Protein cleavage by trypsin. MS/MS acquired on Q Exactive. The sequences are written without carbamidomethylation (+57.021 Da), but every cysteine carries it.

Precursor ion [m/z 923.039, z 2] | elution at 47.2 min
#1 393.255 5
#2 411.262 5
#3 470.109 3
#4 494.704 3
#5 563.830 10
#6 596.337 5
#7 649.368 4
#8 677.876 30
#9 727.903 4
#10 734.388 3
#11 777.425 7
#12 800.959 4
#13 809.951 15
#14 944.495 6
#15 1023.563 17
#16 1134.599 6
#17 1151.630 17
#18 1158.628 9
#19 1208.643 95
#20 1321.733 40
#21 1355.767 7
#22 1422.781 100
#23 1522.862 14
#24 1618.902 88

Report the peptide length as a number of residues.
The peptide has 16 residues.

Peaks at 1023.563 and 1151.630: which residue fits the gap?
The interval measures 128.067 and matches glutamine (Q), residue mass 128.059.

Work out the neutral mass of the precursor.
1844.063 Da, which is the difference m/z − 1.00728 multiplied by 2.

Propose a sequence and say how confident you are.
LIPVTLGQVFQRIDVF, very strong

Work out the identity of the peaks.
411.262  int. IPVT
649.368  y5
777.425  y6
800.959  y14-H2O 2+
809.951  y14 2+
1023.563  y8
1134.599  y9-NH3
1151.630  y9
1208.643  y10
1321.733  y11
1422.781  y12
1618.902  y14

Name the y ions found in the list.
y5, y6, y8, y9, y10, y11, y12 and y14.